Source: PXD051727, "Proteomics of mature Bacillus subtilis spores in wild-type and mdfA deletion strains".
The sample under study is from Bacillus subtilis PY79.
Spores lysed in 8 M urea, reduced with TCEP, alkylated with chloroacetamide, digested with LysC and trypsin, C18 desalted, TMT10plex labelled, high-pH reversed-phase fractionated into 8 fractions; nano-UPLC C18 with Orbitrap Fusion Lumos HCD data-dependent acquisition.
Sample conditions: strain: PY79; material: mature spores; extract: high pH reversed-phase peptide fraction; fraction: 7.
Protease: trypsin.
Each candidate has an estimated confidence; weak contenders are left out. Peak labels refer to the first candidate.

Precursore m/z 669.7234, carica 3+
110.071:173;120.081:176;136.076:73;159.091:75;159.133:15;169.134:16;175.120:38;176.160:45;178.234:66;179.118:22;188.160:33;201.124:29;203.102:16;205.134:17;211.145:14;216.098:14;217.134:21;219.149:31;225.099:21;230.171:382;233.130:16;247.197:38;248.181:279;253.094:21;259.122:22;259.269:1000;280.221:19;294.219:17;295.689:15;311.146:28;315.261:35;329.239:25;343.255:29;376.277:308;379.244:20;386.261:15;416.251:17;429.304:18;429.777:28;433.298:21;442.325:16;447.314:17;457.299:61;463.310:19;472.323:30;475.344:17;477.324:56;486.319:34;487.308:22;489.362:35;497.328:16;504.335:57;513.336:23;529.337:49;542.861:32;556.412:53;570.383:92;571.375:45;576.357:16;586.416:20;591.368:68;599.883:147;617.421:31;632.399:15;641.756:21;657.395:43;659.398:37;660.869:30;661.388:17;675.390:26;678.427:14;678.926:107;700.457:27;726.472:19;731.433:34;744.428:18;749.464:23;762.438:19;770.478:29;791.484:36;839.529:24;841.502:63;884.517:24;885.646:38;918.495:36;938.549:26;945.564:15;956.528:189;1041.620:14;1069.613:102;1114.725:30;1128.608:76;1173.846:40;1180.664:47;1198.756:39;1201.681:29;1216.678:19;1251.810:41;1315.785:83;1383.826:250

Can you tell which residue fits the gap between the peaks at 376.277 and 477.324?
The observed gap, 101.047, agrees with the residue mass of threonine (T), 101.048.

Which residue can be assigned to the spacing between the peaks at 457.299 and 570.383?
Between the peaks lies a gap of 113.084, matching leucine or isoleucine (L/I), for which the residue mass is 113.084.

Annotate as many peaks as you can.
376.277 y1 +K[TMT6plex]
477.324 y2 +T
591.368 y3 +N
791.484 y5 +VT
938.549 y6 +F
329.239 b1 +[TMT6plex]-V
457.299 b2 +Q
570.383 b3 +L
726.472 b5 +VG
841.502 b6 +D
956.528 b7 +D
1069.613 b8 +L
1216.678 b9 +F
675.390 y4-NH3
429.304 a2
1041.620 a8
120.081 imm F
230.171 intact tag

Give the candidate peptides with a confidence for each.
[TMT6plex]-VQLVGDDLFVTNTK[TMT6plex]
How sure: 99%

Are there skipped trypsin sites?
No missed cleavages.